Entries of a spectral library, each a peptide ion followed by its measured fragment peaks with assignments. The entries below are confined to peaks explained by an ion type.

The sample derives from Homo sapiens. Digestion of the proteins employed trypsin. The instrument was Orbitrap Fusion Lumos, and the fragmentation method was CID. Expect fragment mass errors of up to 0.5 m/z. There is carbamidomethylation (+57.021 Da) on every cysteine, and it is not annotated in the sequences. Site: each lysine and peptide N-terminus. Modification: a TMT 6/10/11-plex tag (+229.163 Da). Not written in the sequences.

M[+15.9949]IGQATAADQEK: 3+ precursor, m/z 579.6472
- 317.2; 77 <y3++>
- 374.7; 91 <y4++>
- 376.3; 855 <y1>
- 410.3; 105 <y5++>
- 415.3; 232 <b6-H2O++>
- 424.3; 140 <b6++>
- 445.8; 59 <y6++>
- 450.8; 1000 <b7-H2O++>
- 459.8; 360 <b7++>
- 486.3; 60 <b8-H2O++>
- 490.3; 35 <b2>
- 495.3; 598 <b8++>
- 505.3; 563 <y2>
- 506.3; 33 <y2 M+1>
- 543.9; 122 <b9-H2O++>
- 552.6; 175 <b9++>
- 633.4; 230 <y3>
- 675.4; 101 <b4>
- 730.4; 55 <y4-H2O>
- 731.4; 110 <y4-NH3>
- 746.4; 170 <b5>
- 748.4; 302 <y4>
- 749.4; 33 <y4 M+1>
- 801.4; 62 <y5-H2O>
- 819.5; 178 <y5>
- 847.4; 139 <b6>
- 890.5; 50 <y6>
- 918.5; 182 <b7>
- 989.5; 138 <b8>
- 1104.6; 69 <b9>
Match probability: 99%

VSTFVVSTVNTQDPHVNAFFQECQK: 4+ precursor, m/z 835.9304
- 376.2; 464 <y1>
- 382.4; 173 <b5++>
- 504.4; 420 <y2>
- 664.4; 785 <y3 or b4>
- 763.5; 530 <b5>
- 793.3; 544 <y4>
- 794.4; 296 <y4 M+1>
- 795.6; 450 <b13-H2O++>
- 804.7; 273 <b13++>
- 818.8; 255 <y11++>
- 862.5; 288 <b6>
- 867.9; 1000 <y12++>
- 989.3; 196 <y14++>
- 1039.8; 193 <y15++>
- 1063.7; 192 <b18++>
- 1096.8; 571 <y16++>
- 1137.3; 423 <b19++>
- 1210.9; 199 <b20++>
Match probability: 99%

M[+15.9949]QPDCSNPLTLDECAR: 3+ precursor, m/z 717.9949
- 406.3; 119 <y3>
- 439.2; 176 <b5++>
- 505.3; 288 <b2>
- 528.8; 281 <y9-H2O++>
- 535.2; 217 <y4>
- 537.9; 785 <y9++>
- 539.9; 292 <b7++>
- 588.4; 429 <b8++>
- 595.0; 159 <y10++>
- 632.3; 59 <y5-H2O>
- 644.9; 332 <b9++>
- 650.2; 905 <y5>
- 651.2; 109 <y5 M+1>
- 686.5; 641 <b10-H2O++>
- 695.3; 480 <b10++>
- 700.3; 61 <b4-NH3>
- 743.1; 1000 <b11-H2O++>
- 763.4; 533 <y6>
- 764.4; 55 <y6 M+1>
- 824.5; 46 <y14++>
- 864.4; 734 <y7>
- 865.4; 123 <y7 M+1>
- 874.0; 84 <b13++>
- 877.4; 127 <b5>
- 964.4; 106 <b6>
- 977.5; 98 <y8>
- 989.5; 84 <b15++>
- 1056.5; 120 <y9-H2O>
- 1074.5; 451 <y9>
- 1075.5; 61 <y9 M+1>
- 1078.5; 868 <b7>
- 1079.5; 117 <b7 M+1>
Match probability: 99%

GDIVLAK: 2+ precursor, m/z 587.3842
- 330.3; 88 <y4++>
- 376.3; 607 <y1>
- 377.2; 87 <y1 M+1>
- 402.2; 1000 <b2>
- 447.3; 537 <y2>
- 487.3; 98 <a3>
- 515.3; 465 <b3>
- 560.4; 548 <y3>
- 578.4; 769 <precursor-H2O++>
- 614.4; 587 <b4>
- 659.4; 525 <y4>
- 727.5; 401 <b5>
- 772.5; 800 <y5>
- 798.5; 322 <b6>
Match probability: 85%
Competing matches: GDIVIAK (15%)